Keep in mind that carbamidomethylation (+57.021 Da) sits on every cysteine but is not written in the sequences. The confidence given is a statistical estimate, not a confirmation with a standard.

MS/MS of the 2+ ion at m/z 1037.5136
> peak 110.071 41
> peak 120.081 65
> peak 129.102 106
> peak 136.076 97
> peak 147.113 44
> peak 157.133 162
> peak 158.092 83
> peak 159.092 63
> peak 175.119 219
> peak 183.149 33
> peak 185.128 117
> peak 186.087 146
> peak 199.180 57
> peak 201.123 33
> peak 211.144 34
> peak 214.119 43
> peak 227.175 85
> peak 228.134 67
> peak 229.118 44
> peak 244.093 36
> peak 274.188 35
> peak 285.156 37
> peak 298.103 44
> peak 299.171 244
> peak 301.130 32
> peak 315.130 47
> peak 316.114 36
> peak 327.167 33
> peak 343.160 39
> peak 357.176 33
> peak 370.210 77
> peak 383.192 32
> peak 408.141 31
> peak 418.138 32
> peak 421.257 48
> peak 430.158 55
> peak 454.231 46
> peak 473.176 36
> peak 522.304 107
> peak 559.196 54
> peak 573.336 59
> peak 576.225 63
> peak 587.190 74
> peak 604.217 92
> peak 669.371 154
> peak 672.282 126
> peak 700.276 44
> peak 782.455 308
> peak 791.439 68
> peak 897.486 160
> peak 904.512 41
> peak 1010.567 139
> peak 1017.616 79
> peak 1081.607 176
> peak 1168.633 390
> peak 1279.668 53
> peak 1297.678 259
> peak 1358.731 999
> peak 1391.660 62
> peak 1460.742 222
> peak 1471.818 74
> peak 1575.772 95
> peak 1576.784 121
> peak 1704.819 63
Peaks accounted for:
175.119,y1+ +R
274.188,y2+ +V
421.257,y3+ +F
522.304,y4+ +T
669.371,y5+ +F
782.455,y6+ +I
897.486,y7+ +D
1010.567,y8+ +L
1081.607,y9+ +A
1168.633,y10+ +S
1297.678,y11+ +E
1460.742,y12+ +Y
1575.772,y13+ +D
1704.819,y14+ +E
185.128,b2+ +AL
299.171,b3+ +N
370.210,b4+ +A
158.092,y1-NH3+
1279.668,y11-H2O+
157.133,a2+
186.087,int(NA)
201.123,int(LD-CO)
228.134,int(LN)
229.118,int(LD)
298.103,int(AED-H2O)
315.130,int(NAE)
316.114,int(AED)
408.141,int(EDY)
430.158,int(NAED)
120.081,imm. F
136.076,imm. Y
1576.784,y13+ 13C
Interpretation: ALNAEDYESALDIFTFVR
Estimated probability: 0.99
PTMs: none
Monoisotopic mass: 2073.0055 Da
Precursor mass error: +3.5 ppm
Share of listed intensity explained: 59%
Cleavages seen: 16 of 17
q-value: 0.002

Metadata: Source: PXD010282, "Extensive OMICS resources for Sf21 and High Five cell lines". Species in the dataset: Spodoptera frugiperda and Trichoplusia ni. Enzyme used for proteolysis: trypsin. Peaks come from MaxQuant's processed lists, in which most multiply charged fragments are given as 1+.